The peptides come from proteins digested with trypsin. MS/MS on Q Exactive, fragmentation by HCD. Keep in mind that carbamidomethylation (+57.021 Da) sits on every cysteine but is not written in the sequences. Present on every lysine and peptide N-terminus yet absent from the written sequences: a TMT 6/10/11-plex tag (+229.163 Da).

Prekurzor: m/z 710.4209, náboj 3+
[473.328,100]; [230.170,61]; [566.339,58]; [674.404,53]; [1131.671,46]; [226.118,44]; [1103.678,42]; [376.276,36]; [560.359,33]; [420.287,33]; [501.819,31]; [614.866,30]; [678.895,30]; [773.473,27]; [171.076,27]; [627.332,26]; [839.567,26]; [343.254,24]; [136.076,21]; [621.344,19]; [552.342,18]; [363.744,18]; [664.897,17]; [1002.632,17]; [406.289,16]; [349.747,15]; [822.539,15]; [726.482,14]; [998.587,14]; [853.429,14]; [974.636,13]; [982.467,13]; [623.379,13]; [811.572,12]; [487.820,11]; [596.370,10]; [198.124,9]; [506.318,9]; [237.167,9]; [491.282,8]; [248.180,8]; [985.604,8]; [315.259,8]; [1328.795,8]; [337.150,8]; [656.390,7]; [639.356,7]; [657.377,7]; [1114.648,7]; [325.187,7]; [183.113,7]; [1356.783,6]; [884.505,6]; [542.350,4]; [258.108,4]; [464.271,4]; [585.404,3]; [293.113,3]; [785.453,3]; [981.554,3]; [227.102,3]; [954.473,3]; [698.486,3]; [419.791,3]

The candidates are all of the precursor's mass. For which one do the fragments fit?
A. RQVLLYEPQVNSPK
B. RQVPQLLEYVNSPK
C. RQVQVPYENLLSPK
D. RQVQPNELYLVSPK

Candidate A, RQVLLYEPQVNSPK. Matched b and y ions: 19 for A, 9 for B, 5 for C and 5 for D.

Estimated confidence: 99%
Interpreted peaks:
- imm Y, 136.076
- int. PQ-CO, 198.124
- int. PQ, 226.118
- int. EP, 227.102
- intact tag, 230.170
- y2^2+, 237.167
- int. YE, 293.113
- int. PQV, 325.187
- b4^2+, 363.744
- y1, 376.276
- b5^2+, 420.287
- y2, 473.328
- y7-NH3^2+, 491.282
- b6^2+, 501.819
- y3-H2O, 542.350
- y3, 560.359
- b7^2+, 566.339
- a3, 585.404
- b3-NH3, 596.370
- b8^2+, 614.866
- y4-H2O, 656.390
- y4-NH3, 657.377
- y4, 674.404
- b9^2+, 678.895
- a4, 698.486
- b4, 726.482
- y5, 773.473
- b11^2+, 785.453
- a5, 811.572
- b5-NH3, 822.539
- b5, 839.567
- y6-NH3, 884.505
- a6, 974.636
- y7-NH3, 981.554
- b6-NH3, 985.604
- y7, 998.587
- b6, 1002.632
- a7, 1103.678
- b7-NH3, 1114.648
- b7, 1131.671
- a9, 1328.795
- b9, 1356.783